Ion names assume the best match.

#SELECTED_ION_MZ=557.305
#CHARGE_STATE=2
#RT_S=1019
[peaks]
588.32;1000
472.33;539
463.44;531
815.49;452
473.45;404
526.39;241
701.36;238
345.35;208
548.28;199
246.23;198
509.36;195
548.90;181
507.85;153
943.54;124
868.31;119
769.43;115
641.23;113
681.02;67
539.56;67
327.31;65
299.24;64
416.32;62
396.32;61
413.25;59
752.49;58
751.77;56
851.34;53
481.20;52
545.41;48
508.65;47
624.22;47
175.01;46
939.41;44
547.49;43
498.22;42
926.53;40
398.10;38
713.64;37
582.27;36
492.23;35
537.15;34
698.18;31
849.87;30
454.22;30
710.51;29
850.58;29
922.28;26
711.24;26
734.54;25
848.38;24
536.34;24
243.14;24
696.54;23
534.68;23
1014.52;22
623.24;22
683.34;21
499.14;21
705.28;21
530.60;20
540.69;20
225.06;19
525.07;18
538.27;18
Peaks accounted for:
  246.23 y2 +AR
  345.35 y3 +V
  416.32 y4 +A
  588.32 y6 +DG
  701.36 y7 +L
  815.49 y8 +N
  943.54 y9 +Q
  472.33 y9^2
  1014.52 y10 +A
  507.85 y10^2
  299.24 b3 +VAQ
  413.25 b4 +N
  526.39 b5 +L
  641.23 b6 +D
  769.43 b8 +GA
  327.31 y3-H2O
  683.34 y7-H2O
  926.53 y9-NH3
  463.44 y9-H2O^2
  396.32 b4-NH3
  509.36 b5-NH3
  752.49 b8-NH3
  850.58 b9-H2O
  548.28 precursor-H2O^2
Assignment: VAQNLDGAVAR 0.99
Modifications: none
Theoretical neutral mass: 1112.5938 Da
Bond coverage: 9 of 10
Measured neutral mass: 1112.595 Da
Order taken from the database: A10-R11

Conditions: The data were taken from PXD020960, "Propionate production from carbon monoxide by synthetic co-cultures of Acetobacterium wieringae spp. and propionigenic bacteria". Species in the dataset: Acetobacterium wieringae and Anaerotignum neopropionicum DSM 3847. Sample details: strain: Acetobacterium wieringae strain JM + Anaerotignum neopropionicum DSM 3847; material: cell pellet; treatment: carbon monoxide with 20 mM acetate; medium: basal medium with 1 mM formate, 0.1 g/L yeast extract, 20 mM acetate, CO/N2/CO2 (50:30:20) headspace; time: day 15; extract: SDS lysate, in-gel trypsin digest; fraction: gel slice 1. Protease used: trypsin. Acquisition details: instrument LTQ Orbitrap, fragmentation CID. Fragment masses are of low resolution, good to about 0.5 m/z.